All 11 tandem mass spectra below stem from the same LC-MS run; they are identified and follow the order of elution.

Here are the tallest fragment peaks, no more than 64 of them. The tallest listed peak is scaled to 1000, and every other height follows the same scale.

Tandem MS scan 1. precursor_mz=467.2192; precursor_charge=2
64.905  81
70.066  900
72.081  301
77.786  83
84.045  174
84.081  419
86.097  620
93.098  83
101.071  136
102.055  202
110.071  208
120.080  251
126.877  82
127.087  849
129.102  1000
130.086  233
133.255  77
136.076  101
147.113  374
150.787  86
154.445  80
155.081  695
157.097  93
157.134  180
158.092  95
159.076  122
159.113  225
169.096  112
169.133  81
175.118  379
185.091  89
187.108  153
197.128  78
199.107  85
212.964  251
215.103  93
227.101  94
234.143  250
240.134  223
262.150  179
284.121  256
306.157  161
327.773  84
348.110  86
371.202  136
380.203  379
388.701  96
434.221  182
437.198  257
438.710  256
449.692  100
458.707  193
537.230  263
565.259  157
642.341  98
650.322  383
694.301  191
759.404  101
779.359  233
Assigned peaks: y1 at 147.113, y2 at 234.143, y4 at 537.230, y5 at 650.322, y6 at 779.359, y7 2+ at 438.710, b2 at 155.081, b3 at 284.121, y1-H2O at 129.102, y1-NH3 at 130.086, a2 at 127.087, precursor-NH3 2+ at 458.707, internal PE-CO at 199.107, internal PE at 227.101, imm. P at 70.066, imm. E-H2O at 84.045, imm. K-NH3 at 84.081, imm. L/I at 86.097, imm. E at 102.055
Suggested sequence: GPELC(pam)ESK
ID confidence: confident
Cleavages seen: 6 of 7
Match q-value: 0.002
Order not shown by the fragments: C5-E6

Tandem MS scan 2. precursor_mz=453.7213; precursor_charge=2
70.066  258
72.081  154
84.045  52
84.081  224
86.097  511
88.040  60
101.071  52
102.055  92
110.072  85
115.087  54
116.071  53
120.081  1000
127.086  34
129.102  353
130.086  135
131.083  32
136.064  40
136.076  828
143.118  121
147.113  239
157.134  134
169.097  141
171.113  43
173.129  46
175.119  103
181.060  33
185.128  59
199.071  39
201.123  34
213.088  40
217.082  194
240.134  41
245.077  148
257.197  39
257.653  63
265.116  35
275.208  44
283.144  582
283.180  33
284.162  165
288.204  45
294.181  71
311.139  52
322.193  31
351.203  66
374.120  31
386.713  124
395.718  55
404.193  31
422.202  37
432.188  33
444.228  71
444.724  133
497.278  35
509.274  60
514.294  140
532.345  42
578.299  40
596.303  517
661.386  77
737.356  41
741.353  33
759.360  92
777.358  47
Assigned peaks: y1 at 147.113, y2 at 294.181, y3 at 351.203, y5 at 509.274, y6 at 596.303, y7 at 759.360, b2 at 311.139, y1-H2O at 129.102, y1-NH3 at 130.086, y6-H2O at 578.299, y7-H2O at 741.353, a2 at 283.144, imm. K-NH3 at 84.081, imm. F at 120.081, imm. Y at 136.076
Suggested sequence: FYSGTGFK
ID confidence: confident
Cleavages seen: 6 of 7
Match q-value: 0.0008
Order not shown by the fragments: G4-T5

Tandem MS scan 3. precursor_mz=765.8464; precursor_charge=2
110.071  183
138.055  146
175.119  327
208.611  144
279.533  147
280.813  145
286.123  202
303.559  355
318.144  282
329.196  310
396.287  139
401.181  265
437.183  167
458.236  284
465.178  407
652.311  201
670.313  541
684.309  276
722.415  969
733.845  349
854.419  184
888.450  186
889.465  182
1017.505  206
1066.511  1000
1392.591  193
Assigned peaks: y1 at 175.119, y3 at 329.196, y4 at 458.236, y6 at 670.313, y10 at 1066.511, y13 2+ at 684.309, b3 at 318.144, b4 at 465.178, y6-H2O at 652.311, b4-CH4SO at 401.181, a4 at 437.183, precursor-CH4SO 2+ at 733.845
Suggested sequence: YPGM(ox)PDLAPDEPGR
ID confidence: confident
Cleavages seen: 7 of 13
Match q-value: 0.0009
Order not shown by the fragments: P2-G3, P5-A8, P9-D10, P12-G13

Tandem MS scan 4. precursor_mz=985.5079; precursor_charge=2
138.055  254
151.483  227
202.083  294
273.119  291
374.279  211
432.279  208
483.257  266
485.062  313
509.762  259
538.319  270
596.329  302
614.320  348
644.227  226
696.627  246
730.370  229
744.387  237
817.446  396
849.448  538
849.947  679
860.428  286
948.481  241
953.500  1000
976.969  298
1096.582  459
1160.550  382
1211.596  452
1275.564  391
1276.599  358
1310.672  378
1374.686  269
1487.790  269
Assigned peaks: y5 at 614.320, y7 at 860.428, y12 at 1374.686, y13 2+ at 744.387, y15 2+ at 849.448, b2 at 202.083, b3 at 273.119, b5 at 483.257, b6 at 596.329, y10-CH4SO at 1096.582, y11-CH4SO at 1211.596, y12-CH4SO at 1310.672, y15-CH4SO 2+ at 817.446, precursor-CH4SO 2+ at 953.500, y15 2+ 13C at 849.947
Suggested sequence: SNAPILVDGKDVM(ox)PEVNR
ID confidence: probable
Cleavages seen: 6 of 17
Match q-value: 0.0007
Order not shown by the fragments: S1-N2, P4-I5, V7-D11, V12-M13, P14-R18

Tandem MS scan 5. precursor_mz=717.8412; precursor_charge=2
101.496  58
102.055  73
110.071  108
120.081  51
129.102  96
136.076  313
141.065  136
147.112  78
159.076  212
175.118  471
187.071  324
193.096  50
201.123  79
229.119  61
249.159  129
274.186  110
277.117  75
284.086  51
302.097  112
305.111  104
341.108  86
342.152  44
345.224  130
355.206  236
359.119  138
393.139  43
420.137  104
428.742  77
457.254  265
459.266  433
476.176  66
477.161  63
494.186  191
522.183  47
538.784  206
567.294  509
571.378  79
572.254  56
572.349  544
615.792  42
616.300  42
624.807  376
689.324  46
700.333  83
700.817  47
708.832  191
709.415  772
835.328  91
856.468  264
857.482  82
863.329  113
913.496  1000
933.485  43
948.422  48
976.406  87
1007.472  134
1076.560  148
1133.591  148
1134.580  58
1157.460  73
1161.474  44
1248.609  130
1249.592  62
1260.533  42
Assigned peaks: y1 at 175.118, y2 at 274.186, y3 at 345.224, y4 at 459.266, y5 at 572.349, y6 at 709.415, y6 2+ at 355.206, y7 at 856.468, y7 2+ at 428.742, y8 at 913.496, y8 2+ at 457.254, y9 at 1076.560, y9 2+ at 538.784, y10 at 1133.591, y10 2+ at 567.294, y11 at 1248.609, y11 2+ at 624.807, y12 2+ at 689.324, b2 at 187.071, b3 at 302.097, b4 at 359.119, b5 at 522.183, b8 at 863.329, b9 at 976.406, y11-NH3 2+ at 616.300, b3-H2O at 284.086, b4-H2O at 341.108, a2 at 159.076, a5 at 494.186, a8 at 835.328, a9 at 948.422, precursor-H2O 2+ at 708.832, internal GFH at 342.152, internal DGYG at 393.139, imm. E at 102.055, imm. H at 110.071, imm. F at 120.081, imm. Y at 136.076
Suggested sequence: GEDGYGFHLNAVR
ID confidence: confident
Cleavages seen: 12 of 12
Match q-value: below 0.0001
Order not shown by the fragments: none

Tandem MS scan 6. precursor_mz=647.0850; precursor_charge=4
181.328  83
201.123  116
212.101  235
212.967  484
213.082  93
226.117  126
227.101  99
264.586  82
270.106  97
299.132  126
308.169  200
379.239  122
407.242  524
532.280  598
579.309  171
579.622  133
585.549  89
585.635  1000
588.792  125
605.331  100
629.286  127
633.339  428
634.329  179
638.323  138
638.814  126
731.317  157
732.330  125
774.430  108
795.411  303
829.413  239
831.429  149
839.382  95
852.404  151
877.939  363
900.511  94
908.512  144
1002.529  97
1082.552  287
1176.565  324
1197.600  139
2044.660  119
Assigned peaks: y7 at 852.404, y10 at 1176.565, y10 2+ at 588.792, y15 2+ at 829.413, y16 2+ at 877.939, y16 3+ at 585.635, b3 at 308.169, b4 at 407.242, b6 at 633.339, b8 at 831.429, b11 at 1082.552, b12 at 1197.600, y4-H2O at 532.280, a4 at 379.239, a6 at 605.331, internal PQ at 226.117, internal PE at 227.101, internal PGD at 270.106, internal PPGDVL at 579.309
Suggested sequence: HGLVPEPTPPGDVLPQVSSQHTHR
ID confidence: probable
Cleavages seen: 9 of 23
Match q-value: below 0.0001
Order not shown by the fragments: H1-L3, P5-E6, P7-T8, P10-G11, V13-L14, P15-V17, S18-R24

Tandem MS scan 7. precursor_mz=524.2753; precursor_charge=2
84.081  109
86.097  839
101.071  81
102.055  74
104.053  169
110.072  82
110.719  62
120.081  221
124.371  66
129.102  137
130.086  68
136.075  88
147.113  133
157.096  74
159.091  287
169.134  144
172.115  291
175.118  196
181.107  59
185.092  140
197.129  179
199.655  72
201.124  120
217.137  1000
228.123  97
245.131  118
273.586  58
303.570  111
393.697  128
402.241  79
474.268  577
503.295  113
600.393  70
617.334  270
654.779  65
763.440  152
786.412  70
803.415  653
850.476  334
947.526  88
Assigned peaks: y1 at 175.118, y3 at 402.241, y4 at 503.295, y5 at 617.334, y6 at 803.415, b2 at 245.131, y6-NH3 2+ at 393.697, a2 at 217.137, imm. L/I at 86.097, imm. M at 104.053, imm. W at 159.091
Suggested sequence: MIWNTNLR
ID confidence: confident
Cleavages seen: 5 of 7
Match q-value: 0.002
Order not shown by the fragments: M1-I2, N6-L7

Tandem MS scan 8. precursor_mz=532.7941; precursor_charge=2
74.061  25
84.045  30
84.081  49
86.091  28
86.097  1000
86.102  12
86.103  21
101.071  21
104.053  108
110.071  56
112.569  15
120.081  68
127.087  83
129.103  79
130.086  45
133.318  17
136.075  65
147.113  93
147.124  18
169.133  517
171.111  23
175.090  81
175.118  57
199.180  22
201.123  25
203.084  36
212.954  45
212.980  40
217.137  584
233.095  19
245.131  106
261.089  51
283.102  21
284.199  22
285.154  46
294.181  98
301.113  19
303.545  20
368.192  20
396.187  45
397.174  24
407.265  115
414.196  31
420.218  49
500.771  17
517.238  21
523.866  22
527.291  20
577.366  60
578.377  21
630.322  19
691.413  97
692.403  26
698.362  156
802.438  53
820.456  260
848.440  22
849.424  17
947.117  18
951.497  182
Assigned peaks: y1 at 147.113, y2 at 294.181, y3 at 407.265, y5 at 577.366, y6 at 691.413, y7 at 820.456, y8 at 951.497, b2 at 245.131, y1-H2O at 129.103, y1-NH3 at 130.086, y7-H2O at 802.438, a2 at 217.137, internal GL at 171.111, internal ME-CO at 233.095, internal ME at 261.089, internal ENG-H2O at 283.102, internal GLL at 284.199, internal NGL at 285.154, internal ENG at 301.113, internal ENGL at 414.196, imm. E-H2O at 84.045, imm. K-NH3 at 84.081, imm. L/I at 86.097, imm. M at 104.053, imm. F at 120.081
Suggested sequence: IMENGLLFK
ID confidence: confident
Cleavages seen: 7 of 8
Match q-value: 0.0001
Order not shown by the fragments: G5-L6

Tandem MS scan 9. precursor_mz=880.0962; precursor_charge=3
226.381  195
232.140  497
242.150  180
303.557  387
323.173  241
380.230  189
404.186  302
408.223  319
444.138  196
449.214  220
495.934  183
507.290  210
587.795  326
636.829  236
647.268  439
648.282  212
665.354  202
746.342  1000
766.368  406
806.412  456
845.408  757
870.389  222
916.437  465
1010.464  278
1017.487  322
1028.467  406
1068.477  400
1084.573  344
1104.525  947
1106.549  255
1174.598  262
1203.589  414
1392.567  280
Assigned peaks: y2 at 232.140, y4 at 404.186, y6 at 647.268, y7 at 746.342, y8 at 845.408, y9 at 916.437, y10 at 1017.487, y11 at 1104.525, y12 at 1203.589, b9 at 870.389, b11 at 1028.467, b11-H2O at 1010.464, internal PGPGV at 408.223, internal PGPGVV at 507.290
Suggested sequence: DFPGPAGEVSAPGPGVVSTAVVQDGDGR
ID confidence: probable
Cleavages seen: 11 of 27
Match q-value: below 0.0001
Order not shown by the fragments: D1-V9, S10-A11, P12-V16, Q23-D24, G25-D26, G27-R28

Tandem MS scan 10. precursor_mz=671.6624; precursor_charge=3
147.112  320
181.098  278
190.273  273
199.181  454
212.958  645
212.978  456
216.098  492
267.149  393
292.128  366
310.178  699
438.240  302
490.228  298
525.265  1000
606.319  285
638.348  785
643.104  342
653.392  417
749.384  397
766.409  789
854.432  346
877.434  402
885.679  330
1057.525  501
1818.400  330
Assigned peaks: y1 at 147.112, y2 at 310.178, y3 at 438.240, y4 at 525.265, y5 at 638.348, y6 at 766.409, y8 at 1057.525, y6-NH3 at 749.384, y7-NH3 at 877.434, a2 at 267.149, internal TN at 216.098, internal YQ at 292.128, internal NEFV at 490.228
Suggested sequence: FFTNEFVAYQQLSQYK
ID confidence: probable
Cleavages seen: 7 of 15
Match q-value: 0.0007
Order not shown by the fragments: F1-A8, Y9-Q10

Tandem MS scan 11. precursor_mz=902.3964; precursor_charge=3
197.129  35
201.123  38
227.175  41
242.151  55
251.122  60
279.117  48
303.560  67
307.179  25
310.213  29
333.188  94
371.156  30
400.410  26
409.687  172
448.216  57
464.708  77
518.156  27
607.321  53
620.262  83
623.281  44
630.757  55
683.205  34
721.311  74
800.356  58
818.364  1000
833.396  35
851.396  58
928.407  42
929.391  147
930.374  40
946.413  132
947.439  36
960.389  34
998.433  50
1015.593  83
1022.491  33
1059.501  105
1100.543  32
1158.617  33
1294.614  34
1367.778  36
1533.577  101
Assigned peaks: y3 at 333.188, y4 at 448.216, y6 at 620.262, y7 at 721.311, y8 at 818.364, y8 2+ at 409.687, y9 at 946.413, y10 at 1059.501, b2 at 279.117, b6 at 623.281, b8 at 851.396, b9 at 998.433, b14 at 1533.577, y8-H2O at 800.356, y9-H2O at 928.407, y9-NH3 at 929.391, y9-H2O 2+ at 464.708, b8-H2O at 833.396, a2 at 251.122, internal LL at 227.175, internal LQ at 242.151, internal PTGD at 371.156
Suggested sequence: MFSSGIDLM(ox)DM(ox)ASDLLQPTGDDSAR
ID confidence: confident
Cleavages seen: 12 of 24
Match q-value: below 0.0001
Order not shown by the fragments: M1-F2, S3-I6, D7-L8, D10-D14, G20-D21, S23-R25

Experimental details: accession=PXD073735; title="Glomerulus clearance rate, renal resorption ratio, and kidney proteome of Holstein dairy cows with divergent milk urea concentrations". The analysed material came from Bos taurus. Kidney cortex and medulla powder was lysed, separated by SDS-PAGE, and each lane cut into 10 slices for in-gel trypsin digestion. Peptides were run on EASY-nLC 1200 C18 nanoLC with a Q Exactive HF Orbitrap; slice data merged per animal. The sample: strain: German Holstein; material: kidney cortex and medulla; medium: total mixed ration, 15% crude protein. Digestion: trypsin. The peptides were measured on Q Exactive HF.